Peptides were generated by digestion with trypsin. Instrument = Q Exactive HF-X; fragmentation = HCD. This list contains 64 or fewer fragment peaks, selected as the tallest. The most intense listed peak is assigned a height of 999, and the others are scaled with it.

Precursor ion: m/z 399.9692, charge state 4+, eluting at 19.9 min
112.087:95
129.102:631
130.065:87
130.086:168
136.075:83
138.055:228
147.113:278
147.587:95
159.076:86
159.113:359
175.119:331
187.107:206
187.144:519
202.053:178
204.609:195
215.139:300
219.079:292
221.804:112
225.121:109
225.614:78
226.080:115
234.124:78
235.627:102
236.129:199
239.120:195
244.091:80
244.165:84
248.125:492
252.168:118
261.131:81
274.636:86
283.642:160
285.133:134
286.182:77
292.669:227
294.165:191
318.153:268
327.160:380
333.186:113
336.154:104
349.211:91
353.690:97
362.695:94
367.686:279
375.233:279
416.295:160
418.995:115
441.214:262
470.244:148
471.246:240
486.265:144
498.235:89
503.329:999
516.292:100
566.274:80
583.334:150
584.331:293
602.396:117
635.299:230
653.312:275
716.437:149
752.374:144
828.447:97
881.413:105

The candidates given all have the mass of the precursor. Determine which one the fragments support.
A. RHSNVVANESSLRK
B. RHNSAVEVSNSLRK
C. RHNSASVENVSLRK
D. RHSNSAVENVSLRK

Answer: C
Matched b and y ions per candidate: 7 for A, 11 for B, 19 for C and 15 for D.

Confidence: very high, 99%
Fragment ions:
ion	m/z
y4	503.329
y1-H2O	129.102
b4²⁺	248.125
b6²⁺	327.160
int. SV-CO	159.113
b7-H2O²⁺	367.686
y1	147.113
b6	653.312
b6-H2O²⁺	318.153
b8²⁺	441.214
b6-H2O	635.299
int. SV	187.107
b3²⁺	204.609
b4-H2O²⁺	239.120
b2	294.165
y1-NH3	130.086
b5²⁺	283.642
y3	416.295
y6	716.437
b7	752.374
y4²⁺	252.168
y5	602.396
int. EN-H2O	226.080
b8	881.413
y9²⁺	516.292
y7-NH3	828.447
immonium R-NH3	112.087
b2²⁺	147.587
b9²⁺	498.235
b5-H2O²⁺	274.636
int. SA	159.076
int. EN	244.091
b5	566.274
y2-NH3	286.182